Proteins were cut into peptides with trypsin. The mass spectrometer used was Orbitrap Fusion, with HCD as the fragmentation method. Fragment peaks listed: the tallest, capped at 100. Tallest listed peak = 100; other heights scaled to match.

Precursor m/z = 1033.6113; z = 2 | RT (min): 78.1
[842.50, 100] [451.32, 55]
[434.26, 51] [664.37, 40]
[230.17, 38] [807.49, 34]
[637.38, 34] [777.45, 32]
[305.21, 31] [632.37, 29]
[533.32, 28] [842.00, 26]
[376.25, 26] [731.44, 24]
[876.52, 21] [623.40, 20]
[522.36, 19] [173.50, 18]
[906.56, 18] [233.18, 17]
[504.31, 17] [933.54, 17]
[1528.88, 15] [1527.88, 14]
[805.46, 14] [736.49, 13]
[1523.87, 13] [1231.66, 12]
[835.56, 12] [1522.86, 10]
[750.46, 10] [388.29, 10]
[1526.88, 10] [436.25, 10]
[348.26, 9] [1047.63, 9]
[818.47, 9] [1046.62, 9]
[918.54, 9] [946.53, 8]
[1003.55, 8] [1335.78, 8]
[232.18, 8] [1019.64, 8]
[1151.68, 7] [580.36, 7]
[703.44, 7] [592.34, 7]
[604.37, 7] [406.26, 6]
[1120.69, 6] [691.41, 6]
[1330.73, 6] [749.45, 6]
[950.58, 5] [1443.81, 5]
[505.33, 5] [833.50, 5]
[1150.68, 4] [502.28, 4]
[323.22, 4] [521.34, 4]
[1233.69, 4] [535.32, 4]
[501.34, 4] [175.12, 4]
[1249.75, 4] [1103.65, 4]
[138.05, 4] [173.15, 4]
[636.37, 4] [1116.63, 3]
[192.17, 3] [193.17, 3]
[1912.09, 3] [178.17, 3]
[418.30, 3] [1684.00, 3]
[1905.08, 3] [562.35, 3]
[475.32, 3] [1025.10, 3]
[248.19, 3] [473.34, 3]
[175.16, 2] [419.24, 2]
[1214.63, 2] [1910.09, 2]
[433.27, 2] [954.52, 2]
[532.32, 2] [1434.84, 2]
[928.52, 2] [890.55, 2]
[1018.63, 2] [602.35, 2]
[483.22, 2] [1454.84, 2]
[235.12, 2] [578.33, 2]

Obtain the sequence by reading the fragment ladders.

The neutral mass is 2065.208 Da for the 2+ precursor at m/z 1033.6113.

y ions, from the C-terminus, starting at water plus a proton (19.018):
y1 451.32: +432.30 = K(+304.21)
y2 522.36: +71.04 = A
y3 623.40: +101.04 = T
y4 736.49: +113.09 = L/I
y5 835.56: +99.07 = V
y6 950.58: +115.02 = D
y8 1120.69: +170.11 = a gap, perhaps A + V, or G + L/I
y10 1335.78: +215.09 = a gap, perhaps N + T, or Q + S
y11 1434.84: +99.06 = V
The whole peptide (MH+) lies 631.38 above the last y ion, matching residues left unassigned

b series, N-terminal residue first, counted from a proton (1.007):
b1 376.25: +375.24 = A with the terminal +304.21
b2 504.31: +128.06 = Q
b3 632.37: +128.06 = Q
b4 731.44: +99.07 = V
b5 818.47: +87.03 = S
b6 946.53: +128.06 = Q
b7 1003.55: +57.02 = G
b8 1116.63: +113.08 = L/I
b9 1231.66: +115.03 = D
b10 1330.73: +99.07 = V
b11 1443.81: +113.08 = L/I
How far from the last b ion to MH+ minus water? 604.39 = residues left unassigned

Matched peptide: (+304.21)-AQQVSQGLDVLTAK(+304.21). Calculated mass: 2065.203 Da. Note that the steps do not separate L from I.

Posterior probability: 0.99
Peak annotations:
- 451.32: y1
- 305.21: cleaved tag
- 632.37: b3
- 376.25: b1
- 731.44: b4
- 623.40: y3
- 522.36: y2
- 504.31: b2
- 736.49: y4
- 1231.66: b9
- 835.56: y5
- 348.26: a1
- 818.47: b5
- 946.53: b6
- 1003.55: b7
- 1335.78: y10
- 703.44: a4
- 604.37: a3
- 1120.69: y8
- 1330.73: b10
- 950.58: y6
- 1443.81: b11
- 505.33: y2-NH3
- 1116.63: b8
- 1025.10: p-NH3++
- 1214.63: b9-NH3
- 1434.84: y11
- 928.52: b6-H2O